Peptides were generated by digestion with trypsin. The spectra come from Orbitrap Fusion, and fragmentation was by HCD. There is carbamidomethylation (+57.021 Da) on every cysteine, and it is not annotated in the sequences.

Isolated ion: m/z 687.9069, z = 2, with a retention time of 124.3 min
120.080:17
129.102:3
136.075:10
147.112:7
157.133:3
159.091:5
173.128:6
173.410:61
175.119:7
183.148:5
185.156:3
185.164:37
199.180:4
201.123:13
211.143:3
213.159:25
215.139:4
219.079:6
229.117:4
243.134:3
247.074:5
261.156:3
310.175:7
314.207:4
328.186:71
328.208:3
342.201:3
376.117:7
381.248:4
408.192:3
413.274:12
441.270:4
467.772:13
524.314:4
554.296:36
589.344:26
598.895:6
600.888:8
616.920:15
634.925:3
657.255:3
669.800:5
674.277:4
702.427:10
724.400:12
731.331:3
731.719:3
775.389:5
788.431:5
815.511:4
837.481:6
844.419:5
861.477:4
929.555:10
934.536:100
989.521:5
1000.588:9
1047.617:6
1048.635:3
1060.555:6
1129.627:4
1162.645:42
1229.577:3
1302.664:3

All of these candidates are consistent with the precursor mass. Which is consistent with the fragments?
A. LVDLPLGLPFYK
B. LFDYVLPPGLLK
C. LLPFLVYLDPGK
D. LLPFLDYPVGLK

Option: A; peptide: LVDLPLGLPFYK.

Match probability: 99%
Peak annotations:
ion	m/z
y8	934.536
b3	328.186
y10	1162.645
a2	185.164
y4	554.296
b2	213.159
imm. F	120.080
y8^2+	467.772
internal DL-CO	201.123
y6	724.400
a4	413.274
imm. Y	136.075
y1	147.112
y2	310.175
y9	1047.617
y7	837.481
internal LP-CO	183.148
b4	441.270
internal LPLG	381.248
internal DL	229.117
y9^2+	524.314
internal PFY	408.192
internal LP	211.143
y1-H2O	129.102